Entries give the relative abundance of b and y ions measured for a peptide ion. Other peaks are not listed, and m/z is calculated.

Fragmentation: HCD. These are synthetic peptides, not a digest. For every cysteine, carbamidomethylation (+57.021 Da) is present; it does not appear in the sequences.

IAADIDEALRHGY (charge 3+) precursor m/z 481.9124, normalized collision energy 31
(182.081, 12) y1, (185.128, 57) b2, (239.103, 11) y2, (256.166, 3) b3, (358.696, 3) y6²⁺,
(371.193, 8) b4, (376.162, 25) y3, (423.217, 12) y7²⁺, (480.730, 16) y8²⁺, (532.263, 27) y4,
(537.272, 44) y9²⁺, (594.786, 40) y10²⁺, (630.304, 100) y11²⁺, (645.347, 23) y5, (665.823, 93) y12²⁺,
(716.384, 30) y6, (728.346, 1) b7, (845.426, 25) y7, (960.453, 52) y8, (1073.537, 8) y9,
(1188.564, 6) y10

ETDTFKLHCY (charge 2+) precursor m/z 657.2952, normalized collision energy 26
(182.081, 3) y1, (231.098, 14) b2, (342.112, 100) y2, (346.124, 8) b3, (434.213, 3) y6²⁺,
(447.172, 8) b4, (479.171, 35) y3, (484.737, 23) y7²⁺, (486.743, 8) b8²⁺, (542.250, 34) y8²⁺,
(566.758, 67) b9²⁺, (592.255, 23) y4, (592.774, 41) y9²⁺, (594.241, 6) b5, (720.350, 40) y5,
(722.336, 3) b6, (835.420, 16) b7, (867.418, 37) y6, (968.466, 29) y7, (972.479, 49) b8,
(1083.493, 42) y8, (1184.541, 3) y9

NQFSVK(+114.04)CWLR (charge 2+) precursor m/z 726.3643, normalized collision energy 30
(175.119, 27) y1, (243.109, 88) b2, (390.177, 23) b3, (474.282, 8) y3, (605.313, 16) y8²⁺,
(634.313, 43) y4, (669.343, 20) y9²⁺, (876.451, 52) y5, (975.519, 32) y6, (1062.551, 93) y7,
(1209.620, 100) y8